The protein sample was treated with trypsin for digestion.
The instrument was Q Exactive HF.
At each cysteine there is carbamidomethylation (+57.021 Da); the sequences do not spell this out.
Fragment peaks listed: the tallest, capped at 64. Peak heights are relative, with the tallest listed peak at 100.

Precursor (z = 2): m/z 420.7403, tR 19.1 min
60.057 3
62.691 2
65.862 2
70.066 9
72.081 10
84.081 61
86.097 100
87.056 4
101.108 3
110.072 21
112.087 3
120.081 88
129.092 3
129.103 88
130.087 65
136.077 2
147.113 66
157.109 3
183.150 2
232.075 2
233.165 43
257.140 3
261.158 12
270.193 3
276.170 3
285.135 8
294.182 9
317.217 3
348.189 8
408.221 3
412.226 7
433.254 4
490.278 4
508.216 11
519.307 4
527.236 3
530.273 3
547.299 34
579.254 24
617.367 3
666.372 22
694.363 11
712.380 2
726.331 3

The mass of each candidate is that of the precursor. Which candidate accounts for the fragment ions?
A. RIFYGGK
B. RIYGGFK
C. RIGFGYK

RIYGGFK, listed as B. b and y ions with a match: 4 for A, 8 for B and 3 for C.

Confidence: very high
Peak identities: 86.097 immonium L/I, 129.103 y1-H2O, 120.081 immonium F, 147.113 y1, 130.087 y1-NH3, 84.081 immonium K-NH3, 547.299 b5, 666.372 a6, 694.363 b6, 294.182 y2, 412.226 p-NH3(2+), 490.278 b4, 519.307 a5, 433.254 b3, 270.193 b2, 530.273 b5-NH3, 408.221 y4, 276.170 y2-H2O, 112.087 immonium R-NH3, 101.108 immonium K, 136.077 immonium Y